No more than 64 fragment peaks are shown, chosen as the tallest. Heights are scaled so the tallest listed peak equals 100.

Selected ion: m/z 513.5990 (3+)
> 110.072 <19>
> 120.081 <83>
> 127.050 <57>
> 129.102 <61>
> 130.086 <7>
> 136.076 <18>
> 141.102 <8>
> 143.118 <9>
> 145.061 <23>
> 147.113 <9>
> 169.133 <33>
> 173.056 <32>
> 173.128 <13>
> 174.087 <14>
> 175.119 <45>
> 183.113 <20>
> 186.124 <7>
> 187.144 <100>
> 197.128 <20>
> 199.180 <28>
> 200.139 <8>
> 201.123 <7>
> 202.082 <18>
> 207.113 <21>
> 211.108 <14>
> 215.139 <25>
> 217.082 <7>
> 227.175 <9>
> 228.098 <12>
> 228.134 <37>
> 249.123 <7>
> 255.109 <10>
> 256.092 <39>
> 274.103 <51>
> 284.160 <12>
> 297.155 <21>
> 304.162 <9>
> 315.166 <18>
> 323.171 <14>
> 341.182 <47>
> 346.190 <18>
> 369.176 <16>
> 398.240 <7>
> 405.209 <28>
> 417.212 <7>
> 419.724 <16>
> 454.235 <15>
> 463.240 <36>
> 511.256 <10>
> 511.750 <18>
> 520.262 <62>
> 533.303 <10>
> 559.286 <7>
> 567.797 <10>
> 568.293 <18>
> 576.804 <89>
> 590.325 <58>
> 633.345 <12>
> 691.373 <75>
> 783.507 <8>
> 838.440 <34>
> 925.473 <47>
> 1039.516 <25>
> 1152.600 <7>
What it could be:
1. GDTILNSFTGKTER [confident]
Chemical formula: C65H107N19O24
Precursor error: +1.0 ppm
Explained intensity: 74%
Bonds covered: 12 of 13
Fragment matches:
> 110.072 <19> = n/a
> 120.081 <83> = imm. F
> 127.050 <57> = n/a
> 129.102 <61> = n/a
> 130.086 <7> = n/a
> 136.076 <18> = n/a
> 141.102 <8> = n/a
> 143.118 <9> = n/a
> 145.061 <23> = a2
> 147.113 <9> = n/a
> 169.133 <33> = n/a
> 173.056 <32> = b2
> 173.128 <13> = n/a
> 174.087 <14> = internal-NS-CO
> 175.119 <45> = y1
> 183.113 <20> = n/a
> 186.124 <7> = internal-GK
> 187.144 <100> = internal-TI-CO
> 197.128 <20> = internal-TI-H2O
> 199.180 <28> = internal-IL-CO
> 200.139 <8> = internal-LN-CO
> 201.123 <7> = n/a
> 202.082 <18> = internal-NS
> 207.113 <21> = n/a
> 211.108 <14> = n/a
> 215.139 <25> = internal-TI
> 217.082 <7> = internal-DT
> 227.175 <9> = internal-IL
> 228.098 <12> = n/a
> 228.134 <37> = internal-LN
> 249.123 <7> = internal-FT
> 255.109 <10> = n/a
> 256.092 <39> = b3-H2O
> 274.103 <51> = b3
> 284.160 <12> = n/a
> 297.155 <21> = internal-LNS-H2O
> 304.162 <9> = y2
> 315.166 <18> = internal-LNS
> 323.171 <14> = n/a
> 341.182 <47> = n/a
> 346.190 <18> = y6^2
> 369.176 <16> = b4-H2O
> 398.240 <7> = n/a
> 405.209 <28> = y3
> 417.212 <7> = n/a
> 419.724 <16> = y7^2
> 454.235 <15> = y8-H2O^2
> 463.240 <36> = y8^2
> 511.256 <10> = y9-H2O^2
> 511.750 <18> = y9-NH3^2
> 520.262 <62> = y9^2
> 533.303 <10> = y4
> 559.286 <7> = n/a
> 567.797 <10> = b11^2
> 568.293 <18> = y10-NH3^2
> 576.804 <89> = y10^2
> 590.325 <58> = y5
> 633.345 <12> = y11^2
> 691.373 <75> = y6
> 783.507 <8> = n/a
> 838.440 <34> = y7
> 925.473 <47> = y8
> 1039.516 <25> = y9
> 1152.600 <7> = y10

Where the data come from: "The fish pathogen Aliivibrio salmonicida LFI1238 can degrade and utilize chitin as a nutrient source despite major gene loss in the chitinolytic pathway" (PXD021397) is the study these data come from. The sample was obtained from Aliivibrio salmonicida LFI1238. Sample conditions: strain: LFI1238; medium: minimal medium with 1% beta-chitin as sole carbon source; time: mid-exponential phase. The digest was prepared with trypsin. Instrument used: Q Exactive. Fragmentation used: HCD.